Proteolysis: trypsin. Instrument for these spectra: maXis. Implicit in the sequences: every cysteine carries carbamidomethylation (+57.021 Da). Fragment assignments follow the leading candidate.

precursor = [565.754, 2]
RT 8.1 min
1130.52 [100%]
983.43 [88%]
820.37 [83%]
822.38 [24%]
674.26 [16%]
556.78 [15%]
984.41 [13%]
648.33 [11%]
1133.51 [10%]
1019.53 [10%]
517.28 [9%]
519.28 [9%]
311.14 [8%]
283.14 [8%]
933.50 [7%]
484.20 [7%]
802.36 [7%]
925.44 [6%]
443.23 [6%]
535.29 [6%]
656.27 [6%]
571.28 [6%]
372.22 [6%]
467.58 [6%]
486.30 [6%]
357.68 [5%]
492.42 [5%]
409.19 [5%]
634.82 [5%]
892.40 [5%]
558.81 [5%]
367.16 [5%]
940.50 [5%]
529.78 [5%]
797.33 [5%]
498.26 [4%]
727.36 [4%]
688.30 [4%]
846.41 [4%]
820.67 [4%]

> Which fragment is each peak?
519.28 y4, 648.33 y5 +E, 820.37 y7 +GD, 983.43 y8 +Y, 311.14 b2 +FY, 984.41 b8, 372.22 y3-H2O, 802.36 y7-H2O, 283.14 a2

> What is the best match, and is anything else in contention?
FYGDEEKDK (99%)

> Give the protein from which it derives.
Calreticulin (CALR, P27797), residues 56 to 64.

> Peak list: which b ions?
b2 and b8.

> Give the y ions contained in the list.
y4, y5, y7 and y8.